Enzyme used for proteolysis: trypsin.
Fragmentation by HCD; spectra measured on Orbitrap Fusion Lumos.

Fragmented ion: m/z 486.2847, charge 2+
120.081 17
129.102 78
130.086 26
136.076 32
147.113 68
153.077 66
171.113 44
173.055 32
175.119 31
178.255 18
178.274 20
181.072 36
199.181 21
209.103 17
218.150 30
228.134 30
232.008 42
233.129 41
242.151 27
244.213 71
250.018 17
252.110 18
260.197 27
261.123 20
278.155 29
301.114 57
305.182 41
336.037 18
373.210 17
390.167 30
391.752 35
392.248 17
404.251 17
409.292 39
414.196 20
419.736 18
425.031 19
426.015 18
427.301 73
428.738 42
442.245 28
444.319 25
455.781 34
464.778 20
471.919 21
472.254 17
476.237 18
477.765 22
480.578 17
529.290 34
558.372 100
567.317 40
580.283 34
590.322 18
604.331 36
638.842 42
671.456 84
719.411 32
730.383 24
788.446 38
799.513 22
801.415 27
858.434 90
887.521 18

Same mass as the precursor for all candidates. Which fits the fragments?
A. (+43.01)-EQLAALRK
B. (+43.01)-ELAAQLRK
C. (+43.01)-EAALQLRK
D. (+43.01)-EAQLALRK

Candidate A.

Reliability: probable
Peak annotations: 147.113: y_1 +K; 558.372: y_5; 671.456: y_6 +L; 799.513: y_7 +Q; 173.055: b_1 +(+43.01)-E; 301.114: b_2 +Q; 414.196: b_3 +L; 129.102: y_1-H2O; 130.086: y_1-NH3; 391.752: y_7-NH3²⁺